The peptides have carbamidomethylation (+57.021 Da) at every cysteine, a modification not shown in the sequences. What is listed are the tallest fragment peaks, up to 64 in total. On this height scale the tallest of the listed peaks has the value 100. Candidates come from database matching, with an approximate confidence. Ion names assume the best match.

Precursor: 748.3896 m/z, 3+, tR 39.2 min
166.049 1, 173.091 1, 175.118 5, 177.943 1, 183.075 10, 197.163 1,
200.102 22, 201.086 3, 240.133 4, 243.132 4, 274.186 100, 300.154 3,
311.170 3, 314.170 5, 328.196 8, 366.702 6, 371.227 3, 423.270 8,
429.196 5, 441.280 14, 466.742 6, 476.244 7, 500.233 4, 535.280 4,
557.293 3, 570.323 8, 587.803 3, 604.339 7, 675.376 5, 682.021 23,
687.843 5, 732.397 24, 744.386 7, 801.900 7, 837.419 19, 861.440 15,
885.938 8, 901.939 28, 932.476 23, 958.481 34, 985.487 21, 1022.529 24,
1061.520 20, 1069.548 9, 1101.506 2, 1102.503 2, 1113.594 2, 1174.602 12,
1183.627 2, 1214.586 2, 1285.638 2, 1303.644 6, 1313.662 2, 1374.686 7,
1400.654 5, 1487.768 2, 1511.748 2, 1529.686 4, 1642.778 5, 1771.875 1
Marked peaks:
| m/z | ion |
|---|---|
| 175.118 | y(1)+ +R |
| 274.186 | y(2)+ +V |
| 476.244 | y(4)+ +SD |
| 604.339 | y(5)+ +K |
| 675.376 | y(6)+ +A |
| 732.397 | y(7)+ +G |
| 366.702 | y(7)++ |
| 861.440 | y(8)+ +E |
| 932.476 | y(9)+ +A |
| 466.742 | y(9)++ |
| 1061.520 | y(10)+ +E |
| 1174.602 | y(11)+ +L |
| 587.803 | y(11)++ |
| 1303.644 | y(12)+ +E |
| 1374.686 | y(13)+ +A |
| 687.843 | y(13)++ |
| 1487.768 | y(14)+ +L |
| 744.386 | y(14)++ |
| 801.900 | y(15)++ +D |
| 837.419 | y(16)++ +A |
| 901.939 | y(17)++ +E |
| 958.481 | y(18)++ +L |
| 1022.529 | y(19)++ +K |
| 682.021 | y(19)+++ |
| 200.102 | b(2)+ +AQ |
| 328.196 | b(3)+ +K |
| 441.280 | b(4)+ +L |
| 570.323 | b(5)+ +E |
| 1069.548 | b(10)+ |
| 535.280 | b(10)++ |
| 1511.748 | b(14)+ |
| 985.487 | b(19)++ |
| 1285.638 | y(12)-H2O+ |
| 183.075 | b(2)-NH3+ |
| 311.170 | b(3)-NH3+ |
| 423.270 | b(4)-H2O+ |
| 173.091 | internal EA-CO |
| 201.086 | internal EA |
| 243.132 | internal LE |
| 300.154 | internal ADL |
| 314.170 | internal LEA |
| 371.227 | internal KLE |
| 429.196 | internal LEAD |
Candidate: AQKLEADLAELEAEGAKSDVR (0.99)
Formula: C94H159N27O36 | Mass error: +1.3 ppm | Explained intensity: 91% | Bonds covered: 18 of 20 | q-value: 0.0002 | From protein: DNA-directed RNA polymerase subunit beta' (rpoC, A0QS66) | Protein positions: 174-194 | Species: Mycolicibacterium smegmatis | Precursor neutral mass: 2242.147 Da | Order taken from the database: A1-Q2, S18-D19

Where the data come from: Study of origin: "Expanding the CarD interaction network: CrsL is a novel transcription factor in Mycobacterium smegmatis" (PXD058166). Biological source: Mycolicibacterium smegmatis. The sample: material: cells; genotype: CarD-FLAG; treatment: anhydrotetracycline induction; dose: 1 ng/mL anhydrotetracycline; time: stationary phase (24 h); medium: Middlebrook 7H9 with 0.2% glycerol and 0.05% Tween 80; extract: anti-FLAG immunoprecipitation eluate. The proteins underwent trypsin digestion. Spectra from Orbitrap Fusion Lumos, fragmentation method HCD.